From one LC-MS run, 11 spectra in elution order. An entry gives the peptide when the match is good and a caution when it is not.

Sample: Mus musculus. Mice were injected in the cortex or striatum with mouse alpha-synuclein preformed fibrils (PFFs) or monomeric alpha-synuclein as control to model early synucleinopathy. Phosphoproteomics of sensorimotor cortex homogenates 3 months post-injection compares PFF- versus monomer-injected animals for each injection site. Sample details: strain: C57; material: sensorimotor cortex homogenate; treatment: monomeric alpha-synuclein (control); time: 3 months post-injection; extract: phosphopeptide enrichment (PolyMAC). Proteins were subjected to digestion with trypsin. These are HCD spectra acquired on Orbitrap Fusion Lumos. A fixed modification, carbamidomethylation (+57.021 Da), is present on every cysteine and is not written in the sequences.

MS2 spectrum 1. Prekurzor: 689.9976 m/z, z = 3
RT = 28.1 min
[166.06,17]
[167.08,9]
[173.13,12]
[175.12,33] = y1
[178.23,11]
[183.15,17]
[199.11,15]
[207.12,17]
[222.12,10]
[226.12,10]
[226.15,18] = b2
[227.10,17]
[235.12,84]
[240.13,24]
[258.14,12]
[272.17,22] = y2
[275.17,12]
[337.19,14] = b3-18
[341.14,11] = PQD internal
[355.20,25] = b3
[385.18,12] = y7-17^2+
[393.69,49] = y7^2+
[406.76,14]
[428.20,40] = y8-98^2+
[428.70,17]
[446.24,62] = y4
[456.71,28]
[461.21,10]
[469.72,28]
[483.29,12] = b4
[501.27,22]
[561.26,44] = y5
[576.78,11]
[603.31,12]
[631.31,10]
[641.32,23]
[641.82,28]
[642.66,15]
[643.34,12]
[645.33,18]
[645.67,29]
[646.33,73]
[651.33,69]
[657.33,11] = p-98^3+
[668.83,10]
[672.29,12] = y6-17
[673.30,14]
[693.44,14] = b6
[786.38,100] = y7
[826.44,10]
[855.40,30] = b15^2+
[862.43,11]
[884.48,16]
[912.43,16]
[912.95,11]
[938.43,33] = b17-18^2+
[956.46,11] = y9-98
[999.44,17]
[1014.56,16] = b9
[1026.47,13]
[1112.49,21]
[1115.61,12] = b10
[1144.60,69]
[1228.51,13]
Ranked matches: {"KPEKPLFSSTS[Phospho]PQDSSPR": "95%"}
Theoretical neutral mass: 2066.9674 Da | Share of listed intensity explained: 39% | Bonds covered: 12 of 17 | Order not fixed by the main ion series: K1-P2, P5-L6, F7-S9, P12-Q13

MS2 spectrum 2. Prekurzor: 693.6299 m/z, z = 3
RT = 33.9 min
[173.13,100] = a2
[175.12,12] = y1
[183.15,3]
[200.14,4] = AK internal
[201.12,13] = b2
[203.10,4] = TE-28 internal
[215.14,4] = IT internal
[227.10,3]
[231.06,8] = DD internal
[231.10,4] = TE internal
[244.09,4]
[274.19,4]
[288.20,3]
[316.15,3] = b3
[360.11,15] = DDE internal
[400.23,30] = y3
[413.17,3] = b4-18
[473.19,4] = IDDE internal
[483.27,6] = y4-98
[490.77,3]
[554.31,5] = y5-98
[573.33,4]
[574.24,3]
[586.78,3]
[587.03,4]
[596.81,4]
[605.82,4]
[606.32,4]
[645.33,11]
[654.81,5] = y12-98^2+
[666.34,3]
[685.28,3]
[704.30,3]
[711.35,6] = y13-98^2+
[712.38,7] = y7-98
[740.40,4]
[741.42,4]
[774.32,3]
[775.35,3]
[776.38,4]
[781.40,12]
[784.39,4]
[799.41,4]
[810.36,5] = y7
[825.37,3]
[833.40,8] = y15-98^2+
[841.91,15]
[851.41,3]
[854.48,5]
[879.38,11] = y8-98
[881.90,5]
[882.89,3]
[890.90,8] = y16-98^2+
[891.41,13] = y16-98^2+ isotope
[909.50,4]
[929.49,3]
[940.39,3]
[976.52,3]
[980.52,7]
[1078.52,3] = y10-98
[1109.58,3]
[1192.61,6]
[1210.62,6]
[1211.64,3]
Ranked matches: {"SIDDEITEAKS[Phospho]GTAT[Phospho]PQR": "75%", "SIDDEIT[Phospho]EAKSGTAT[Phospho]PQR": "25%"}
Localization is not certain.

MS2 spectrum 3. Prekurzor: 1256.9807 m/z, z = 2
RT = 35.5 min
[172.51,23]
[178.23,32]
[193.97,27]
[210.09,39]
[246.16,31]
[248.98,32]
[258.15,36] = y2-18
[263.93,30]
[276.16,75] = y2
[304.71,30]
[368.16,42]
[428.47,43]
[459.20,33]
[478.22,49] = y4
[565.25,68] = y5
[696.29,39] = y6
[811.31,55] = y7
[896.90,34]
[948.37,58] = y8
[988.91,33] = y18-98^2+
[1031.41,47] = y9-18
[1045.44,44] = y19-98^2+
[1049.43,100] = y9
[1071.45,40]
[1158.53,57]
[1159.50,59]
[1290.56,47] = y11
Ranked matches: {"AS[Phospho]SIDS[Phospho]ASNTELQTHDMSSDEK": "25%", "ASS[Phospho]IDS[Phospho]ASNTELQTHDMSSDEK": "25%", "ASS[Phospho]IDSAS[Phospho]NTELQTHDMSSDEK": "15%", "AS[Phospho]SIDSAS[Phospho]NTELQTHDMSSDEK": "15%"}
Localization is not certain.

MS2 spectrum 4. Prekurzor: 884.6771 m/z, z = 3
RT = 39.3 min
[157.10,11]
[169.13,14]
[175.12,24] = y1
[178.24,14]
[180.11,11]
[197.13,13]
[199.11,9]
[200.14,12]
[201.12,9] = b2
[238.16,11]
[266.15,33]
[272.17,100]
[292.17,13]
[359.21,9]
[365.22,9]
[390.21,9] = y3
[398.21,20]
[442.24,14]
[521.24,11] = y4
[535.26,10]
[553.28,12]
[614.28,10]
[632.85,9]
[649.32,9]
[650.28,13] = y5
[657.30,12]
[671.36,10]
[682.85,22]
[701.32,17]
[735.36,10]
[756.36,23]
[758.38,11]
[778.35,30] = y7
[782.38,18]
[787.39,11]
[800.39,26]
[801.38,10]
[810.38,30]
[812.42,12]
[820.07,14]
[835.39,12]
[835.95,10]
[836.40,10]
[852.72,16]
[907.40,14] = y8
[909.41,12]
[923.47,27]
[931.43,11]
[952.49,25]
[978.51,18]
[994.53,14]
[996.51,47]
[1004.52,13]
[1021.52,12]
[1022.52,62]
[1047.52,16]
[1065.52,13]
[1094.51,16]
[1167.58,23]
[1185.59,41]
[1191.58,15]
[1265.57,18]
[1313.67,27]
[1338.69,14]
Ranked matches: {"LSSNCSGVEGDVT[Phospho]DEDEGAEMSQR": "50%", "LSS[Phospho]NCSGVEGDVTDEDEGAEMSQR": "20%", "LSSNCS[Phospho]GVEGDVTDEDEGAEMSQR": "15%"}
Localization is not certain.

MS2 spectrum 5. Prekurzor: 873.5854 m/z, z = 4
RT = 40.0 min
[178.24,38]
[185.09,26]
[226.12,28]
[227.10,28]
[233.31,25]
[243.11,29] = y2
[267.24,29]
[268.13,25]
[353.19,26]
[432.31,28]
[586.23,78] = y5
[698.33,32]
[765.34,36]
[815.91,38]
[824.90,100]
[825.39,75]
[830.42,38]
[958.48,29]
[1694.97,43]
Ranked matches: {"AQKENS[Phospho]MEEPEEMDSQDAETTNTTEPMDHS": "30%", "AQKENSMEEPEEMDS[Phospho]QDAETTNTTEPMDHS": "5%", "AQKENSMEEPEEMDSQDAETTNTT[Phospho]EPMDHS": "5%", "AQKENSMEEPEEMDSQDAETTNT[Phospho]TEPMDHS": "5%"}
Localization is not certain.

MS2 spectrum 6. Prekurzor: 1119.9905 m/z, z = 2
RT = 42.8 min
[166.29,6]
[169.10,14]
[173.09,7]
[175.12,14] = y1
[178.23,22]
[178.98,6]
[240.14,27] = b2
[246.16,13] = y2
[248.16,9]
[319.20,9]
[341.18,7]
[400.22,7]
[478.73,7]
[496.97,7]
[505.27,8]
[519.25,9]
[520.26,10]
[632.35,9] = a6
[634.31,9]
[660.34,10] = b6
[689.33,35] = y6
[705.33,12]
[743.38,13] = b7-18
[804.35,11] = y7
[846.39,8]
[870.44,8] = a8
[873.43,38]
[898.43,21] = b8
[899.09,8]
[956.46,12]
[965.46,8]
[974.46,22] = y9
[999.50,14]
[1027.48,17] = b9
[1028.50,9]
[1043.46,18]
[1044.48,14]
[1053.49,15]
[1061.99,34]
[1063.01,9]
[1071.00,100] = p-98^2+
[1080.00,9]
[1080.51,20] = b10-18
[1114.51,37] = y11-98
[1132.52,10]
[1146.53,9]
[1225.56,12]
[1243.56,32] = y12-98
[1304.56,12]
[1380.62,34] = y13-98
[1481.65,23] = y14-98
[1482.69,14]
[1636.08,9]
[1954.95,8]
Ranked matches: {"[Gln->pyro-Glu]-QKGSYLTHEAS[Phospho]GLDEQGEAR": "99%"}
Theoretical neutral mass: 2237.9590 Da | Share of listed intensity explained: 52% | Bonds covered: 9 of 19 | Order not fixed by the main ion series: Q1-K2, G3-L6, T7-H8, A10-S11, G12-L13, E15-E18

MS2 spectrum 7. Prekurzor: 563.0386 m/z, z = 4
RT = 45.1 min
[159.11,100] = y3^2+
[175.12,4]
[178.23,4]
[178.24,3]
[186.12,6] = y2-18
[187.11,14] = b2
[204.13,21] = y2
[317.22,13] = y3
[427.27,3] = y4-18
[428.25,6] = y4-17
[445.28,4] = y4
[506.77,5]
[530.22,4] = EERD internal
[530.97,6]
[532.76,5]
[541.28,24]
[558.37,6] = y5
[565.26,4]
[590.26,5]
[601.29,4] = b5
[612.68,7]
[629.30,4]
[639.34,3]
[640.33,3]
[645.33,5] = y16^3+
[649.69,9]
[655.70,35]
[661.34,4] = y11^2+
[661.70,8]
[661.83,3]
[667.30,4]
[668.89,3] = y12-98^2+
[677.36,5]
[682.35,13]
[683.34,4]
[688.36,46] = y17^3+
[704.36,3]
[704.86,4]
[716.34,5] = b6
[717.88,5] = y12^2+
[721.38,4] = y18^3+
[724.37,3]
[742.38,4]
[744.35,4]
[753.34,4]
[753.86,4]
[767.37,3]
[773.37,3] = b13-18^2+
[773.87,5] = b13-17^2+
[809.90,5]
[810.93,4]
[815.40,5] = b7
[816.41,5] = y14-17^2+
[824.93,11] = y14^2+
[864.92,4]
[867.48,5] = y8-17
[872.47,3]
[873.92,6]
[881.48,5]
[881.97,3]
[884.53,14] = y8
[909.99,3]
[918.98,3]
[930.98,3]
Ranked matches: {"SVEERDVINRS[Phospho]PTQLQLGK": "98%"}
Theoretical neutral mass: 2248.1213 Da | Share of listed intensity explained: 57% | Bonds covered: 12 of 18 | Order not fixed by the main ion series: E4-R5, N9-S11, P12-Q14, G18-K19

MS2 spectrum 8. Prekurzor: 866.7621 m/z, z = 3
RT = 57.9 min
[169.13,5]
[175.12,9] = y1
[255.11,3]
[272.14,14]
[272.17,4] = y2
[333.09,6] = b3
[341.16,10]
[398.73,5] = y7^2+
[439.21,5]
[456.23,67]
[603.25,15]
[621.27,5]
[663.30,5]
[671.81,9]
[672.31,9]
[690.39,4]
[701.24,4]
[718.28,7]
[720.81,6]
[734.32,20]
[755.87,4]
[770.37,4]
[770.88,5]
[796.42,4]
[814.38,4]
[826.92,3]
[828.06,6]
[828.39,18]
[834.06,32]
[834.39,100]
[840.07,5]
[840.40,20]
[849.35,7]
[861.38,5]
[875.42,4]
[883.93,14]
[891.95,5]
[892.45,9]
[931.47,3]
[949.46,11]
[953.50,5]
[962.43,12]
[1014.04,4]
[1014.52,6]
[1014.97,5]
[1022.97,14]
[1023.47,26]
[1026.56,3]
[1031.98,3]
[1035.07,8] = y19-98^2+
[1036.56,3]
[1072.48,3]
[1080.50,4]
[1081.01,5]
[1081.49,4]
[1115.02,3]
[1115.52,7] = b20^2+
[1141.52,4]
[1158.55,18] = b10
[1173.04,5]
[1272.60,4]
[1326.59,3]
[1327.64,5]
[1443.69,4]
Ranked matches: {"DGCVPVFQVRPTAPPT[Phospho]PSSRPPR": "70%", "DGCVPVFQVRPT[Phospho]APPTPSSRPPR": "10%"}
Localization is not certain.

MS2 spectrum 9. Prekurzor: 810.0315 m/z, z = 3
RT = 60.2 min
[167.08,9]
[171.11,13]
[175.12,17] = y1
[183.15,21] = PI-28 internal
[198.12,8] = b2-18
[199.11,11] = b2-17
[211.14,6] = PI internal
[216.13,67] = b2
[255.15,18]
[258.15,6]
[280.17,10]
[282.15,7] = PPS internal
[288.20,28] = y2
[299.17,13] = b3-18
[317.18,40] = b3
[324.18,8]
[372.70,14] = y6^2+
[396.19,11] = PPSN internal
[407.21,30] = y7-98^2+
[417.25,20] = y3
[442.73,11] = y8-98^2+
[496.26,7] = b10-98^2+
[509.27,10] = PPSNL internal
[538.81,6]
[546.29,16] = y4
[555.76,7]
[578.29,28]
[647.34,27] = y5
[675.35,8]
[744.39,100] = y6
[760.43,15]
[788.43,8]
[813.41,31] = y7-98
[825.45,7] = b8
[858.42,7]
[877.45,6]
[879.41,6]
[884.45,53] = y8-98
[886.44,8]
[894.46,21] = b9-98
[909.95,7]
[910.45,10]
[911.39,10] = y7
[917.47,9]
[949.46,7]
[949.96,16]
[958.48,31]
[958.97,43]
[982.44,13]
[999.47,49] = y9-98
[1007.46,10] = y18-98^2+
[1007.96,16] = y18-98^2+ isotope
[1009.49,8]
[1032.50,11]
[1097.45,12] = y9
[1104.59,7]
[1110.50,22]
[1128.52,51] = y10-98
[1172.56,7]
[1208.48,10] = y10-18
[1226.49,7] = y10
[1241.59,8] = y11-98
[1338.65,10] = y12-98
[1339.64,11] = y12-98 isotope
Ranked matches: {"SKTPPSNLS[Phospho]PIEDAS[Phospho]PTEELR": "98%"}
Theoretical neutral mass: 2427.0608 Da | Share of listed intensity explained: 68% | Bonds covered: 12 of 20 | Order not fixed by the main ion series: S1-K2, P4-L8, S9-I11, D13-A14

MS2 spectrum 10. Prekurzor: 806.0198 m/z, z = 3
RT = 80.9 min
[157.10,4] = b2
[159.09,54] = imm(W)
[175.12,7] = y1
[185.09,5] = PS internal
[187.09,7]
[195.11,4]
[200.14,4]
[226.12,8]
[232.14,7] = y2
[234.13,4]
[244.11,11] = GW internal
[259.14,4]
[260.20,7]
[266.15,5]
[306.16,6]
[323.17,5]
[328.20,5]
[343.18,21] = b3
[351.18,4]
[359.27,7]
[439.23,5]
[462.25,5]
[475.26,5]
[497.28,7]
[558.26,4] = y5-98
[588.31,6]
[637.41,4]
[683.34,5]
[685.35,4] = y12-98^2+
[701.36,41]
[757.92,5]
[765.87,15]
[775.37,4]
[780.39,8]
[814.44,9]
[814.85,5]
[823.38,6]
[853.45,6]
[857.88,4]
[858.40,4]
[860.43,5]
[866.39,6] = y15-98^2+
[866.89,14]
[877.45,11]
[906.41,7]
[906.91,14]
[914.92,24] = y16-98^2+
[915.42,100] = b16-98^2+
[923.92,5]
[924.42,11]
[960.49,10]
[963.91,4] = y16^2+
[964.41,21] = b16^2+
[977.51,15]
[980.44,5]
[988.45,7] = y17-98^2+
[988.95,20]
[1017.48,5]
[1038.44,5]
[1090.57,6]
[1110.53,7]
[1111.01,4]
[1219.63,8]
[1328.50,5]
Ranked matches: {"VGWFPSDCLEEVANRS[Phospho]QEGR": "85%"}
Theoretical neutral mass: 2415.0315 Da | Share of listed intensity explained: 43% | Bonds covered: 6 of 19 | Order not fixed by the main ion series: V1-G2, P5-S16, Q17-E18

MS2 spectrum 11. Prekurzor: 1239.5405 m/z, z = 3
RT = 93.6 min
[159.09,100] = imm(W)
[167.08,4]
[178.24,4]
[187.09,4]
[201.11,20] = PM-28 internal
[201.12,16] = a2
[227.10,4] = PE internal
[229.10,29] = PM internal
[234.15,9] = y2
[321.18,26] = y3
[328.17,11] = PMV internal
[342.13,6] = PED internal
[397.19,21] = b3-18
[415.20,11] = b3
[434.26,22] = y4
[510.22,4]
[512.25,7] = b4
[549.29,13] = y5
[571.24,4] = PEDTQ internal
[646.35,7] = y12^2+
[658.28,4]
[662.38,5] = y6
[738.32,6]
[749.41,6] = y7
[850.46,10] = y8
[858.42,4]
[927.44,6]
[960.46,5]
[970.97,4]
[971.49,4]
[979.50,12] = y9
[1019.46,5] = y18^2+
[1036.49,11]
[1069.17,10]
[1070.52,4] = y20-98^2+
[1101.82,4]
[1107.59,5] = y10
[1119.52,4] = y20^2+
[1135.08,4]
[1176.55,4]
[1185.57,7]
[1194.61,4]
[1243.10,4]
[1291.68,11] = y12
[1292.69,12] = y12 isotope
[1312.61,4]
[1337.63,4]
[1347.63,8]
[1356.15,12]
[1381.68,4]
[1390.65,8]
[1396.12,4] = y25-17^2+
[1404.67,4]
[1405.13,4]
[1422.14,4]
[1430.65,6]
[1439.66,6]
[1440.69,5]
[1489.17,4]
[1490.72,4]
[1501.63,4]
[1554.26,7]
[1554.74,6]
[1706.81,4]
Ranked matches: {"DLWPMVS[Phospho]PEDTQSLSFSEES[Phospho]PSKETSLDISSK": "45%", "DLWPMVS[Phospho]PEDTQSLS[Phospho]FSEESPSKETSLDISSK": "20%", "DLWPMVS[Phospho]PEDTQSLSFS[Phospho]EESPSKETSLDISSK": "10%", "DLWPMVS[Phospho]PEDTQS[Phospho]LSFSEESPSKETSLDISSK": "5%"}
Localization is not certain.